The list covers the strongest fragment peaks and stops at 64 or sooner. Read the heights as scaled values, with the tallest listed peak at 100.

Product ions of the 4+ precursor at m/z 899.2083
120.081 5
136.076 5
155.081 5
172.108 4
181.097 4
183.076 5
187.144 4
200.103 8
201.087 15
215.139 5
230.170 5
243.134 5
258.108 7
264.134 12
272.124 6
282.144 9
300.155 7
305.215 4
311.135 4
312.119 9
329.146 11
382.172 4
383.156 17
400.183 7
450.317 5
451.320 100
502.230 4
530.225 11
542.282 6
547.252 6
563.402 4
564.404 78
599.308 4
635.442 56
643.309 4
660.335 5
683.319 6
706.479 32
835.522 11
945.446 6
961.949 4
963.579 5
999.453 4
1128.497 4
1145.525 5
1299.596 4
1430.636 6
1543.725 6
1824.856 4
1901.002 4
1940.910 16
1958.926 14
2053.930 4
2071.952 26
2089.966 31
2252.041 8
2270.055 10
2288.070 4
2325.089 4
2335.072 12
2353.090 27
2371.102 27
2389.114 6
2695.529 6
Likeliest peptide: QAEAFLNNQEYVLAHTEMPTTLEGAEAAIK[TMTpro] (confidence 0.99)
Mods: a TMTpro tag on K30 | Molecular formula: C152[13C]7H250N38[15N]2O52S | Calculated mass: 3592.8044 Da | Precursor error: -0.1 ppm | Share of listed intensity explained: 81% | Protein: Spectrin beta chain (Sptbn1, A6JQC5) | Protein positions: 1180-1209 | Residues the ladder does not order: Q1-A2, N7-E10, Y11-E17, P19-T20, L22-E23, G24-A25
Fragment ions: 120.08 = Imm-F, 136.08 = Imm-Y, 172.11 = a2, 183.08 = b2-NH3, 187.14 = int TL-CO, 200.10 = b2, 201.09 = int AE, 215.14 = int TL, 243.13 = int LE, 258.11 = int QE, 272.12 = int AEA, 282.14 = int PTT-H2O, 300.16 = int PTT, 305.22 = whole tag, 311.14 = b3-H2O, 312.12 = b3-NH3, 329.15 = b3, 382.17 = b4-H2O, 383.16 = b4-NH3, 400.18 = b4, 451.32 = y1, 530.23 = b5-NH3, 542.28 = int PTTLE, 547.25 = b5, 564.40 = y2, 599.31 = int PTTLEG, 635.44 = y3, 643.31 = b6-NH3, 660.34 = b6, 706.48 = y4, 835.52 = y5, 963.58 = y7, 999.45 = b9-NH3, 1128.50 = b10-NH3, 1145.53 = b10, 1940.91 = b17-H2O, 1958.93 = b17, 2071.95 = b18-H2O, 2089.97 = b18, 2270.06 = b20-H2O, 2288.07 = b20, 2371.10 = b21-H2O, 2389.11 = b21

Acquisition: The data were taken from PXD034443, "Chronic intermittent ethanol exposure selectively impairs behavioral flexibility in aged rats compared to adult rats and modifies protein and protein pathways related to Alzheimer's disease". Organism(s): Rattus norvegicus. Recorded for this sample: material: hippocampus; time: young adult (8 weeks old at start); tmt mix: ethanol gavage and water gavage rats; fraction: 14. Proteins were cut into peptides with trypsin. The measurements were made on Q Exactive HF.